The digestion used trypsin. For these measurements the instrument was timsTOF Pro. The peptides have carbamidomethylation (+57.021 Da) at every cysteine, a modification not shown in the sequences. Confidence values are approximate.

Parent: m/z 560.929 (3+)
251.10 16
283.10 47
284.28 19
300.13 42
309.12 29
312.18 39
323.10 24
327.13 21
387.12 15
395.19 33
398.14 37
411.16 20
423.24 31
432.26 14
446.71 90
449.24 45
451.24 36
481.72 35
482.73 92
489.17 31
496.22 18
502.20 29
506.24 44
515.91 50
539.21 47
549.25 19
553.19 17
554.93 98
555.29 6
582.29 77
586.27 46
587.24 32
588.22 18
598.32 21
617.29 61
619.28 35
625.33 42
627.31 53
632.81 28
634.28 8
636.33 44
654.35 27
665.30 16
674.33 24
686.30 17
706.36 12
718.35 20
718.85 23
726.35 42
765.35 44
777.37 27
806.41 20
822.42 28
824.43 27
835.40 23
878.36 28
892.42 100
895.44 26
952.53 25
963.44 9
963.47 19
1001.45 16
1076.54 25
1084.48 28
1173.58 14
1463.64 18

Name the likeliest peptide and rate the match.
QTNSSSLAADAWHHR (prob. 90%)

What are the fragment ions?
312.18: y2
327.13: b3-NH3
395.19: int(AWH)
446.71: y7++
449.24: y3
554.93: p-H2O+++
582.29: y10++
587.24: b6-H2O
588.22: b6-NH3
617.29: y11-NH3++
706.36: y5
718.35: b7
726.35: y13++
892.42: y7
963.47: y8
1076.54: y9

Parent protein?
Cation-efflux pump (BKM63_02025, A0A1J7BZE2), residues 138 to 152; number of other genes with the same peptide: 1.

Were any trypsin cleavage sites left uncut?
No missed cleavages.

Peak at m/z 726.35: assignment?
m/z 726.35 corresponds to y13++, i.e. the last 13 residues (NSSSLAADAWHHR), charge 2+.

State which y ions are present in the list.
y2, y3, y5, y7, y8, y9, y10 and y13.